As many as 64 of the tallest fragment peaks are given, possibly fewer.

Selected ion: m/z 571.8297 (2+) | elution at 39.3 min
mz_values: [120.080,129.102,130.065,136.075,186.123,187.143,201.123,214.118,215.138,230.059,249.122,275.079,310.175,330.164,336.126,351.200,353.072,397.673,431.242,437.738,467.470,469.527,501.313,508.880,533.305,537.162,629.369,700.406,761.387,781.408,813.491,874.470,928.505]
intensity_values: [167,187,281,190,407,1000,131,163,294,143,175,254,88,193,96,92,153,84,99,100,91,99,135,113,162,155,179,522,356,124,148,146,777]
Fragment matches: a2 = 187.14, b2 = 215.14, b3 = 330.16, y5 = 501.31, y6 = 629.37, y7 = 700.41, y8 = 813.49
Plausible peptides:
#1 TIDIAQAALAR 99%
Mods: none
Chemical formula: C49H87N15O16
Calculated mass: 1141.6455 Da
Mass error: -0.6 ppm
Share of listed intensity explained: 34%
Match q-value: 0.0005
Taxon: Mycolicibacterium smegmatis
Residues the ladder does not order: T1-I2, A7-R11

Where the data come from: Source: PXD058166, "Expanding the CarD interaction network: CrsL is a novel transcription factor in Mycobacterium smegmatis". The sample was prepared from Mycolicibacterium smegmatis. Conditions of this sample: material: cells; genotype: CarD-FLAG; treatment: anhydrotetracycline induction; dose: 1 ng/mL anhydrotetracycline; time: stationary phase (24 h); medium: Middlebrook 7H9 with 0.2% glycerol and 0.05% Tween 80; extract: anti-FLAG immunoprecipitation eluate. Protease used: trypsin. Spectra were recorded on Orbitrap Fusion Lumos using HCD fragmentation.